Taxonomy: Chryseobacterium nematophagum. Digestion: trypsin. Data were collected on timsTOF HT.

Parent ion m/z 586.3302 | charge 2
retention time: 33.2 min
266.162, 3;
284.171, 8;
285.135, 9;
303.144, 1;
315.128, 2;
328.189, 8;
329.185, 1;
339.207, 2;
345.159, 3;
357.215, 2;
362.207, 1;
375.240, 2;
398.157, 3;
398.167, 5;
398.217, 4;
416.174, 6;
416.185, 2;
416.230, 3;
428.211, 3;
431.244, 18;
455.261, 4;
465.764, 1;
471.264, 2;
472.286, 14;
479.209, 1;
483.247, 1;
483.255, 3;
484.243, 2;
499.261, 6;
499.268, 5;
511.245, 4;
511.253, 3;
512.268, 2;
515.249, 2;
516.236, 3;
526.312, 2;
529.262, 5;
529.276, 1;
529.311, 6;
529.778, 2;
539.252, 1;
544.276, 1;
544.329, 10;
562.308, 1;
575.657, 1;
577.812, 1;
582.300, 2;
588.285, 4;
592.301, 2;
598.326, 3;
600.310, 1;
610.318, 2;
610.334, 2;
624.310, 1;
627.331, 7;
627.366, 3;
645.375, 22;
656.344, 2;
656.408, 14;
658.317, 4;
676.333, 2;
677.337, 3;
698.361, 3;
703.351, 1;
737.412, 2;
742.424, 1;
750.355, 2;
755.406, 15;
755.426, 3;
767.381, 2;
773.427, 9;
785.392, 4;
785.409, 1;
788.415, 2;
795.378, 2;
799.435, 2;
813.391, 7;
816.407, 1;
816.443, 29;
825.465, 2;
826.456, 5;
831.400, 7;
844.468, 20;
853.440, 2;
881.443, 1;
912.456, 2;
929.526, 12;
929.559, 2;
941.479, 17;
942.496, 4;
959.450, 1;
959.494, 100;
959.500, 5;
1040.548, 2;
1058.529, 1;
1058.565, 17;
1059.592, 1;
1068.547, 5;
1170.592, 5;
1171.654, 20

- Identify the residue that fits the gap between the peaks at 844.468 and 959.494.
  The difference is 115.026, which corresponds to aspartate (D), residue mass 115.027.

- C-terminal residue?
  Lysine (K)

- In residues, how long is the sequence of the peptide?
  10 amino acid residues.

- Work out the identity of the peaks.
  y2: 284.17
y3: 431.24
y4: 544.33
y5: 645.38
y6: 773.43
y7: 844.47
y8: 959.49
y9: 1058.57
y9^2: 529.78
b3: 328.19
y2-H2O: 266.16
y4-H2O: 526.31
y5-H2O: 627.37
y6-H2O: 755.43
y7-H2O: 826.46
y8-H2O: 941.48
y9-H2O: 1040.55
b6-H2O: 610.32
precursor-NH3^2: 577.81
precursor: 1171.65
internal FH: 285.14
internal DAQ: 315.13
internal TIF: 362.21
internal IFH: 398.22
internal TIFH: 499.27

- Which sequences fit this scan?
  1) LVDAQTIFHK: 99%

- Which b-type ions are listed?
  b3.